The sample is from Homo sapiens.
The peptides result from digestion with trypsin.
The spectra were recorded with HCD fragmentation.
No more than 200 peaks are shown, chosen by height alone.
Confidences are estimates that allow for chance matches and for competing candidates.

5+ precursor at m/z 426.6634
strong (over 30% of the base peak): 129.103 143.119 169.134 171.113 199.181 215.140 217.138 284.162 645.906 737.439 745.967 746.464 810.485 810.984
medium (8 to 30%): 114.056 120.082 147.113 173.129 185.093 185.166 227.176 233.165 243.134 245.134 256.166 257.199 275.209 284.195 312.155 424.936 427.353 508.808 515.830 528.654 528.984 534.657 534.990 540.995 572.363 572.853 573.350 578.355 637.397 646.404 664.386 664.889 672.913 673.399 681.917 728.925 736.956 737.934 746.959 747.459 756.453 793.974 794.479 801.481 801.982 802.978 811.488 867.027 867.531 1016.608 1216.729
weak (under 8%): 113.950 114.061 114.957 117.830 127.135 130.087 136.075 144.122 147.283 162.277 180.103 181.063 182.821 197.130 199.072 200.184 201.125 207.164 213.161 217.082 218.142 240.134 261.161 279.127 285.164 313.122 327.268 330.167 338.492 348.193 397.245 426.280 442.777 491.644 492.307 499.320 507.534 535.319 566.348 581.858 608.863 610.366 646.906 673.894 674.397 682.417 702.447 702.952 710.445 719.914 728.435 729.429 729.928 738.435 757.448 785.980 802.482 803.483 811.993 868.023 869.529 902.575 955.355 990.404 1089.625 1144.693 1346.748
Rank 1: (ac)-AAVILESIFLKRSQQKKK
Confidence in the match: 0.99
Other contenders: none close
Elemental formula: C97H169N27O26; Calculated mass: 2128.2732 Da; Error: +3.5 ppm; Bonds covered: 11 of 17; Protein match: Tyrosine-protein kinase BTK (BTK, Q06187); Neutral mass: 2128.281 Da
What each peak is:
114.056	b1
120.082	imm. F
129.103	y1-18
130.087	y1-17
147.113	y1
185.093	b2
256.166	a3
257.199	y2-18
275.209	y2
284.162	b3
285.164	b3 13C
312.155	int. LES-18
330.167	int. LES
348.193	int. SIF
397.245	b4
442.777	y7-18(2+)
515.830	y8(2+)
578.355	y14(3+)
637.397	y10-17(2+)
645.906	y10(2+)
646.404	y10(2+) 13C
646.906	y10(2+) 13C2
702.447	y11(2+)
702.952	y11(2+) 13C
736.956	y12-18(2+)
745.967	y12(2+)
746.464	y12(2+) 13C
801.481	y13-18(2+)
801.982	y13-18(2+) 13C
802.482	y13-18(2+) 13C2
810.485	y13(2+)
810.984	y13(2+) 13C
811.488	y13(2+) 13C2
811.993	y13(2+) 13C3
867.027	y14(2+)
867.531	y14(2+) 13C